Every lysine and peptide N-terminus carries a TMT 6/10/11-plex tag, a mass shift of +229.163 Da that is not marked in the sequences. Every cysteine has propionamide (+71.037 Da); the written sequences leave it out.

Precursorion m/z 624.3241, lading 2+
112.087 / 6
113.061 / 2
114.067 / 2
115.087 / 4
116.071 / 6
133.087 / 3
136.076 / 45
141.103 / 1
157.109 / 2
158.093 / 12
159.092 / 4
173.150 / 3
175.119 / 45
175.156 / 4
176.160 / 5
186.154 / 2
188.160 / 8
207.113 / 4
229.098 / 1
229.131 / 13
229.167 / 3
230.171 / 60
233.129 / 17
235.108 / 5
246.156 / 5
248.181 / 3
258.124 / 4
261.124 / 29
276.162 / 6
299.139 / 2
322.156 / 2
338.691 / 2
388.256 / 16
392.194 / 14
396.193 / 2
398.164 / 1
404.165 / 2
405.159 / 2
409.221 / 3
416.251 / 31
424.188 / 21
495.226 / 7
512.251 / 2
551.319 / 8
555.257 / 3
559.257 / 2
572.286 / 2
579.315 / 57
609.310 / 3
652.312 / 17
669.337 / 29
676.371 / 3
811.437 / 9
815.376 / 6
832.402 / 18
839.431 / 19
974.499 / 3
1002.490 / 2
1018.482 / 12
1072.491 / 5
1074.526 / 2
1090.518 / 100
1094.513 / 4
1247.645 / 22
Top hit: WYPYYAR [0.99]
Mods: only the fixed ones | Calculated monoisotopic mass: 1246.6338 Da | Precursor mass error: -0.1 ppm | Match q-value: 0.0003 | Source protein: EGF-like repeat and discoidin I-like domain-containing protein 3 (Edil3, O35474) | Protein positions: 189-195 | Organism: Mus musculus | Stretches of unproven order: none
Fragment ions: immonium R-NH3 = 112.087, immonium Y = 136.076, y1-H2O = 157.109, y1-NH3 = 158.093, immonium W = 159.092, y1 = 175.119, int YA-CO = 207.113, y2-NH3 = 229.131, intact tag = 230.171, int YP-CO = 233.129, int YA = 235.108, y2 = 246.156, int YP = 261.124, a1 = 388.256, y3-NH3 = 392.194, y3 = 409.221, b1 = 416.251, int YPY = 424.188, int PYYA = 495.226, a2 = 551.319, y4-NH3 = 555.257, y4 = 572.286, b2 = 579.315, y5-NH3 = 652.312, y5 = 669.337, b3 = 676.371, a4 = 811.437, y6-NH3 = 815.376, y6 = 832.402, b4 = 839.431, a5 = 974.499, b5 = 1002.490, p = 1247.645

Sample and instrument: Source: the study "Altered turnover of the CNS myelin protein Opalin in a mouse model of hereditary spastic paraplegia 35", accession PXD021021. Species sampled: Mus musculus. Sample conditions: material: brain myelin; mixed conditions: wild type and FA2H knockout at 6, 13 and 17 months. The digesting enzyme was trypsin. The instrument in this experiment was LTQ Orbitrap Velos. Multiply charged fragments may be listed at their singly charged m/z, since the data were charge-deconvoluted.